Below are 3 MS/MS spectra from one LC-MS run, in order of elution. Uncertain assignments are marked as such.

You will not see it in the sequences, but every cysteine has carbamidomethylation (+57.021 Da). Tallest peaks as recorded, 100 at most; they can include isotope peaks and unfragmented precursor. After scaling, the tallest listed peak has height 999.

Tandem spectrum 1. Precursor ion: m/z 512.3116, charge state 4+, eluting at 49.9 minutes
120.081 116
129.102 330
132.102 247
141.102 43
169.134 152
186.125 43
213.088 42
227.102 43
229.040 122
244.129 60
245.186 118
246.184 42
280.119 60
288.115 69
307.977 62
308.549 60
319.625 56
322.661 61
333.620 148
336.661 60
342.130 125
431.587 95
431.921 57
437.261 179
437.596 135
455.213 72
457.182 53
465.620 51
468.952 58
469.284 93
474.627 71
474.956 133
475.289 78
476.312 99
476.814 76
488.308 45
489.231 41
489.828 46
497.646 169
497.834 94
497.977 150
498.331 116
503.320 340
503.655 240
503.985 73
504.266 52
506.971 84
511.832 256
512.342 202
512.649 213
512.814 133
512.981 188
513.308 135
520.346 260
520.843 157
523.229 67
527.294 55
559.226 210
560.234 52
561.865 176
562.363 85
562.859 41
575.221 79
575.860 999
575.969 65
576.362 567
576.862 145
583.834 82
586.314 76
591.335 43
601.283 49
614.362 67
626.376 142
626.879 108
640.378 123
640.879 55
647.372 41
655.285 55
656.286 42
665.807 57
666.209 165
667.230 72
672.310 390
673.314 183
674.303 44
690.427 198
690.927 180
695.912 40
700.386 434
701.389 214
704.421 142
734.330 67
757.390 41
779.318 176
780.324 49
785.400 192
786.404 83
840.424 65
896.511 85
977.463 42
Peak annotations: 129.10 (y1-H2O); 246.18 (y2); 342.13 (int PDE); 455.21 (int PDEI); 476.31 (b8^2+); 476.81 (b8^2+ 13C); 488.31 (y4); 503.32 (b9-NH3^2+); 504.27 (y9-NH3^2+); 575.86 (b10^2+); 576.36 (b10^2+ 13C); 576.86 (b10^2+ 13C2); 586.31 (y5-NH3); 700.39 (y6); 701.39 (y6 13C); 896.51 (y8)
Proposed sequence: KRIRVGLQAQPVPDEIVK - probable
PTMs: none; Calculated monoisotopic mass: 2045.2109 Da; Intensity explained: 29%

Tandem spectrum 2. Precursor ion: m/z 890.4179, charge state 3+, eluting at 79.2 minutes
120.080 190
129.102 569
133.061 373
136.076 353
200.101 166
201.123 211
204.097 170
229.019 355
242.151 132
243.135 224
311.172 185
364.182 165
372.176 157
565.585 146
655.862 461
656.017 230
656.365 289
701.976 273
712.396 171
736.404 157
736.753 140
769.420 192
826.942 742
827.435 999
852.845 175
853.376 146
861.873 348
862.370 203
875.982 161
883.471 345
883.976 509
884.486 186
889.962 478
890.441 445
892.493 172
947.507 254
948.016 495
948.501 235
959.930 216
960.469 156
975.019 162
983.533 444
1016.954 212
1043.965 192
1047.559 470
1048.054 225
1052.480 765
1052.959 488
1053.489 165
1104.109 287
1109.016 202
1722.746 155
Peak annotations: 136.08 (immonium Y); 311.17 (int PVN); 861.87 (b16^2+); 862.37 (b16^2+ 13C); 947.51 (y9); 959.93 (b18^2+); 1016.95 (b19^2+); 1043.97 (b20-NH3^2+); 1052.48 (b20^2+); 1109.02 (b21^2+); 1722.75 (b16)
Proposed sequence: KDKEETEGNESSEATSPVNAIYSLA - possible

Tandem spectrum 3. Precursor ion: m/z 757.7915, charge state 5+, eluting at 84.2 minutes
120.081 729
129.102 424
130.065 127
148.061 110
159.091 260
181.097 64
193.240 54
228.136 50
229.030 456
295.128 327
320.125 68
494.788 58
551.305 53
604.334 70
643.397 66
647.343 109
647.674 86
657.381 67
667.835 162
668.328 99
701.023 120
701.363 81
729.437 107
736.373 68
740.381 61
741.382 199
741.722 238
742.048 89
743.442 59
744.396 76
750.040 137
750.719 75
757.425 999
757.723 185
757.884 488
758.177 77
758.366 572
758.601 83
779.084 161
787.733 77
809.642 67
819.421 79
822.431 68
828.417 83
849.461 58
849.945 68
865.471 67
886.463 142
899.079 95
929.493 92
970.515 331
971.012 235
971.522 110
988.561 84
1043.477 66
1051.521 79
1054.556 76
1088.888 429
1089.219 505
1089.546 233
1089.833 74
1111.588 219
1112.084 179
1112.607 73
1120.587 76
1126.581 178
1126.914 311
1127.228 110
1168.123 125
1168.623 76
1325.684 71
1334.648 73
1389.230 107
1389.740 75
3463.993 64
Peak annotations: 120.08 (immonium F); 148.06 (y1); 228.14 (b4-H2O^2+); 295.13 (y2); 604.33 (b16^3+); 647.34 (b17^3+); 647.67 (b17^3+ 13C); 741.38 (b20^3+); 741.72 (b20^3+ 13C); 779.08 (b21^3+); 849.46 (b15^2+); 970.52 (b17^2+); 971.01 (b17^2+ 13C); 971.52 (b17^2+ 13C2); 1054.56 (b19^2+); 1088.89 (b29^3+); 1089.22 (b29^3+ 13C); 1089.55 (b29^3+ 13C2); 1111.59 (b20^2+); 1112.08 (b20^2+ 13C); 1126.58 (b30^3+); 1126.91 (b30^3+ 13C); 1168.12 (b21^2+); 1168.62 (b21^2+ 13C); 1389.23 (b25^2+); 1389.74 (b25^2+ 13C)
Proposed sequence: KSEKDLEQRRAAGEVLEPANLLAEEKDEDLLFE - probable
PTMs: none; Calculated monoisotopic mass: 3783.9167 Da; Intensity explained: 44%

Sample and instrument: The sample originates from Homo sapiens. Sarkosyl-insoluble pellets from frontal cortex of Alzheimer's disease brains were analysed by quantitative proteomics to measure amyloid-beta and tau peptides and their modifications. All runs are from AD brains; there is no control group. Conditions of this sample: material: frontal cortex; clinical group: Alzheimer's disease. Enzyme used for proteolysis: Lys-N. Setup: Orbitrap Eclipse, HCD.